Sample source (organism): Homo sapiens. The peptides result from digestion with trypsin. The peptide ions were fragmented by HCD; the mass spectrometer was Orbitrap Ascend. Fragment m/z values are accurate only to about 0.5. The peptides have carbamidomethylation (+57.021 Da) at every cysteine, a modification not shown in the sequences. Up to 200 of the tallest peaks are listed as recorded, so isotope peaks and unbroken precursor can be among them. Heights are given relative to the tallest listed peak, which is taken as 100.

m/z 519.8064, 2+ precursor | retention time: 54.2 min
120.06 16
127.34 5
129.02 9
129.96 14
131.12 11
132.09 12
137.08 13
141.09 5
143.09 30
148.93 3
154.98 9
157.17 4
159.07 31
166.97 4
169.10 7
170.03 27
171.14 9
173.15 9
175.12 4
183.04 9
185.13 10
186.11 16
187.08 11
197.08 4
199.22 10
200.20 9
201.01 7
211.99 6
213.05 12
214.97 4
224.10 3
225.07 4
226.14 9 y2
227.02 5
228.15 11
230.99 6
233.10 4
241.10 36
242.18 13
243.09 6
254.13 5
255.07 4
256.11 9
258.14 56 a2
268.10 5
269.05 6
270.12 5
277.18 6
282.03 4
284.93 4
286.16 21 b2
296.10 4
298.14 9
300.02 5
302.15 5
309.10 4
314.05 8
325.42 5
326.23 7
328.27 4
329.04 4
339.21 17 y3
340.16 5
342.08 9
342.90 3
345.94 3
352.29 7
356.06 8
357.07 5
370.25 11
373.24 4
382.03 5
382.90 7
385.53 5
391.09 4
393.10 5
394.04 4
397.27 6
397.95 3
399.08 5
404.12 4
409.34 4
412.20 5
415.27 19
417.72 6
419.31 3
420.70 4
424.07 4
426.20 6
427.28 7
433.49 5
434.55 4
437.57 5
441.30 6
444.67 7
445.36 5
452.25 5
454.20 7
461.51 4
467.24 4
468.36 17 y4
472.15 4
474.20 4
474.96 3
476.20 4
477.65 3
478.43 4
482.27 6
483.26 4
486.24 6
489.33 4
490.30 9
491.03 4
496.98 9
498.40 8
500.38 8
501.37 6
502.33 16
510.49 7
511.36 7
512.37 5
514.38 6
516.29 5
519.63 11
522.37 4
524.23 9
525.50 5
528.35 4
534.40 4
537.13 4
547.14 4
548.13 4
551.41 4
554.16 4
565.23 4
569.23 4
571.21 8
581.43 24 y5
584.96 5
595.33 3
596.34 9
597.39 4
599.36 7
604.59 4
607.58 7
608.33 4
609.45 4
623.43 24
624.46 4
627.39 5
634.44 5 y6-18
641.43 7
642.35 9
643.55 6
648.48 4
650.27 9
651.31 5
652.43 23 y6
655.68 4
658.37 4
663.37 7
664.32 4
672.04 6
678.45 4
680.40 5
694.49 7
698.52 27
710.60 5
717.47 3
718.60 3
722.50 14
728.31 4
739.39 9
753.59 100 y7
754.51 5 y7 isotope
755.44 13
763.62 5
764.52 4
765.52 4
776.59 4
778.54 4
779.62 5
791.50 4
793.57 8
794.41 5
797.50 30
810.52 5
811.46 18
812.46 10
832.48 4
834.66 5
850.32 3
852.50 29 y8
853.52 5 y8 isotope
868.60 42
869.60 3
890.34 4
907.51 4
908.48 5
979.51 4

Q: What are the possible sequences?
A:
#1 WVTALELAK[+8.0142] | almost certain, 99%